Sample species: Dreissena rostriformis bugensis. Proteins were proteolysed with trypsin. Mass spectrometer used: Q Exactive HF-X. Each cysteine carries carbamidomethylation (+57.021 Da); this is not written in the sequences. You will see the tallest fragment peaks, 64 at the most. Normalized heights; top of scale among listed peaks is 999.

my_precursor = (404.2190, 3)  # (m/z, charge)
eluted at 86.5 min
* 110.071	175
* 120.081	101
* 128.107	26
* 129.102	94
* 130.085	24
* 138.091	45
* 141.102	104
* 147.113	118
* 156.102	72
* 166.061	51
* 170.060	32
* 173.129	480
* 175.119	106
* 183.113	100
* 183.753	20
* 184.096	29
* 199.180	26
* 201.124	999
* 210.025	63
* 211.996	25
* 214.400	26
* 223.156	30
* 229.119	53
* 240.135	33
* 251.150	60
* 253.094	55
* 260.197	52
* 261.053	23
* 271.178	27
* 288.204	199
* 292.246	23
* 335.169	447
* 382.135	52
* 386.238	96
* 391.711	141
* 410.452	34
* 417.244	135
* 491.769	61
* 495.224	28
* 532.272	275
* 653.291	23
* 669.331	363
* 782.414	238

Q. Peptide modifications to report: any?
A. No, there is none to report.

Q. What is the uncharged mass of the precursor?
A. (m/z − 1.00728) × 3 = 1209.635 Da.

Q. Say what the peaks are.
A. 175.119 (y1), 288.204 (y2), 417.244 (y3), 532.272 (y4), 669.331 (y5), 335.169 (y5++), 782.414 (y6), 391.711 (y6++), 491.769 (y8++), 229.119 (b2), 271.178 (y2-NH3), 201.124 (a2), 223.156 (int. IH-CO), 251.150 (int. IH), 253.094 (int. HD), 382.135 (int. HDE), 110.071 (H immonium)

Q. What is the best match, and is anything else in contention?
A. DLSIIHDELR
Estimated probability: 0.99
Runners-up: nothing close

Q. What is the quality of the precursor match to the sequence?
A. Against the calculated m/z of 404.2191, the error is -0.1 ppm.

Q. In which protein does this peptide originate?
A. Obg-like ATPase 1 (DPMN_128752, A0A9D4H1F8, Dreissena polymorpha), residues 144 to 153.